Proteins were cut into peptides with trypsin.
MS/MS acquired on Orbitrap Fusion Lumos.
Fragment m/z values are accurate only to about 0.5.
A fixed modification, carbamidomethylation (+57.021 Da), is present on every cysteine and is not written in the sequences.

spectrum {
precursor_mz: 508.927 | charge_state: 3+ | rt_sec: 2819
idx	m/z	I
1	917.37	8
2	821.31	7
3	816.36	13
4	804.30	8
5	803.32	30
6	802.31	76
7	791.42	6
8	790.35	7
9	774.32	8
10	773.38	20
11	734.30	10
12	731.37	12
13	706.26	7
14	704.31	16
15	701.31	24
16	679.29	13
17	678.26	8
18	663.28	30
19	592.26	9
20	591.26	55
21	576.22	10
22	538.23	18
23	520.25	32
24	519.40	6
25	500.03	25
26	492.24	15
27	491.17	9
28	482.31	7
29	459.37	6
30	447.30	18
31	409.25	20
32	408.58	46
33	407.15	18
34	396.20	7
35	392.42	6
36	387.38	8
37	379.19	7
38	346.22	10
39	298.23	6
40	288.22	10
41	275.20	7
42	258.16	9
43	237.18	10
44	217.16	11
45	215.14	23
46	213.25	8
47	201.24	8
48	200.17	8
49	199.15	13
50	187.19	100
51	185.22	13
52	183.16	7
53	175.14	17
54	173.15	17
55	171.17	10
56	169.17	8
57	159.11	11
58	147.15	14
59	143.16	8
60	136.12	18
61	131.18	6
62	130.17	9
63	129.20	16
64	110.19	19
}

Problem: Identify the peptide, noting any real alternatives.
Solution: (-17.03)-QASHLALSASETAQK [near certain]

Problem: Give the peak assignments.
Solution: 110.19 immonium H; 147.15 y1; 183.16 b2; 258.16 y2-NH3; 275.20 y2; 346.22 y3; 379.19 a4; 387.38 b8-H2O^2; 396.20 b8^2; 407.15 b4; 447.30 y4; 492.24 a5; 520.25 b5; 576.22 y5; 591.26 b6; 592.26 b6 M+1; 663.28 y6; 704.31 b7; 734.30 y7; 773.38 b8-H2O; 791.42 b8; 821.31 y8

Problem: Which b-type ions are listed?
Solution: b2, b4, b5, b6, b7 and b8.